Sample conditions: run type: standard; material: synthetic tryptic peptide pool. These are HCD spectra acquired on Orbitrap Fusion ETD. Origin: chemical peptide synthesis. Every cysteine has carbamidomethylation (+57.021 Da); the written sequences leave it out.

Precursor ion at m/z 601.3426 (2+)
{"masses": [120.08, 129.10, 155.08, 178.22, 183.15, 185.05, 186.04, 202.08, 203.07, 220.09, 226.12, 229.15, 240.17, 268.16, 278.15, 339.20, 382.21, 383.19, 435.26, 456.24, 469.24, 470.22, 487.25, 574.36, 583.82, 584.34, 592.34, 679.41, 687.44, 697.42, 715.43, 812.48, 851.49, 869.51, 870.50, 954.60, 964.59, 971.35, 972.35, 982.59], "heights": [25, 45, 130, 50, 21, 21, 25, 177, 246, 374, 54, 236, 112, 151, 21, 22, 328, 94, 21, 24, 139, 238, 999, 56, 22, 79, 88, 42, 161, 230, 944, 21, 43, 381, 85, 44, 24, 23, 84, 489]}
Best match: KSVSSIIPGINS (confidence 90%)
Theoretical neutral mass: 1200.6714 Da; Precursor mass error: -0.6 ppm; Explained intensity: 83%
Annotation: 155.08: PG internal, 202.08: y2-18, 203.07: y2-17, 220.09: y2, 268.16: IPG internal, 382.21: PGIN internal, 435.26: b9^2, 469.24: y5-18, 470.22: y5-17, 487.25: y5, 584.34: b6-18, 592.34: parent-18^2, 687.44: a7, 697.42: b7-18, 715.43: b7, 812.48: b8, 851.49: b9-18, 869.51: b9, 954.60: a10, 964.59: b10-18, 982.59: b10